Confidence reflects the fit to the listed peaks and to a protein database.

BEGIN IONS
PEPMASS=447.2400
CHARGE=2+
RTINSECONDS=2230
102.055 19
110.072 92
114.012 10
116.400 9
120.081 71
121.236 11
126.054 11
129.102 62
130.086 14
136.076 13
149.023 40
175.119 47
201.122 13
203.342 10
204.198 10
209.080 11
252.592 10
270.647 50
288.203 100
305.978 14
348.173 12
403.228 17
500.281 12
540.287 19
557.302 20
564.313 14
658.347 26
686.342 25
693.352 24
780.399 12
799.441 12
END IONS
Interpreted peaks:
imm(E) 102.055
imm(F) 120.081
y1 175.119
b2 201.122
y4 564.313
y5 693.352
Shortlist:
* VTEIFER [40%]
* TVEEFLR [10%]
* VTFEELR [10%]
* none of these [40%]
Observed mass: 892.465 Da

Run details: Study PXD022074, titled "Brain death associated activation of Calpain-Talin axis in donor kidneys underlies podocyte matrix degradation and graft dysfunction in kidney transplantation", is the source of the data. The sample was obtained from Homo sapiens. Proteins were digested with trypsin. The measurements were made on Q Exactive HF.